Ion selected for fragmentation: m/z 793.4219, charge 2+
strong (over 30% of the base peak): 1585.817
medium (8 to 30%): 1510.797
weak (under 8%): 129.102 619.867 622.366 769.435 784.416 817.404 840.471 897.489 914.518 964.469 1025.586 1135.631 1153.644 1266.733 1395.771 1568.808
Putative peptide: [Gln->pyro-Glu]-QQRLIFAGKQLEDG
Assignment confidence: 0.99
Lower-ranked matches: none
Elemental formula: C70H112N20O22 | Calculated monoisotopic mass: 1584.8260 Da | Error: +2.0 ppm | Backbone bonds with an ion: 9 of 13 | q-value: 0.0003 | Neutral mass: 1584.829 Da | Order not shown by the fragments: Q1-I5
Interpreted peaks: b5 (622.366) | b6 (769.435) | p-H2O^2 (784.416) | y8 (817.404) | b7 (840.471) | b8 (897.489) | y9 (964.469) | b9 (1025.586) | b10-H2O (1135.631) | b10 (1153.644) | b11 (1266.733) | b12 (1395.771) | b13 (1510.797)

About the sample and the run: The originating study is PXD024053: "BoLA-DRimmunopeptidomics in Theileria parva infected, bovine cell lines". Source species: Bos taurus. The analysis was done without digesting the sample with a protease.